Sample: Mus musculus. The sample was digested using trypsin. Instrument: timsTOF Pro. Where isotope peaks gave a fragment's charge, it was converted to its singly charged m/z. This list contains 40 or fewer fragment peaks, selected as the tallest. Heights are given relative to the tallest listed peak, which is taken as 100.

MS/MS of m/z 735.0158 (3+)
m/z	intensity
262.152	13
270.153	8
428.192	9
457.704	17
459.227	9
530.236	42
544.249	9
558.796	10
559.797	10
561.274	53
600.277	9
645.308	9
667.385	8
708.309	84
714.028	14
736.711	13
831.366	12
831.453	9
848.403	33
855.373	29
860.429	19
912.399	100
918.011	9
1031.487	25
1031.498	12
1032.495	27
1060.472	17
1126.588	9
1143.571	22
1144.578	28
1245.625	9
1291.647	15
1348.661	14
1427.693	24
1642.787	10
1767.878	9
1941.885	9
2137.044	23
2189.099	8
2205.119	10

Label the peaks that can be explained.
262.152 = y2 +SR, 561.274 = y5 +GNQ, 708.309 = y6 +M[+15.9949], 855.373 = y7 +F, 428.192 = y7(2+), 912.399 = y8 +G, 530.236 = y9(2+) +F, 600.277 = b5, 860.429 = b7 +IF, 459.227 = b8(2+) +G, 1031.498 = b10 +GG, 1144.578 = b11 +L, 1291.647 = b12 +F, 1348.661 = b13 +G, 1642.787 = b15 +FM[+15.9949], 1941.885 = b18 +GNQ, 544.249 = y5-NH3, 848.403 = y8-CH4SO

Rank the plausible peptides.
DIFSHIFGGGLFGFM[+15.9949]GNQSR (confident, 99%)

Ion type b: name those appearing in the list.
b5, b7, b8, b10, b11, b12, b13, b15 and b18.

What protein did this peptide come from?
DnaJ homolog subfamily A member 2 (Dnaja2, Q9QYJ0), residues 86 to 105.

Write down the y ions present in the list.
y2, y5, y6, y7, y8 and y9.

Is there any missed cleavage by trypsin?
No site was missed.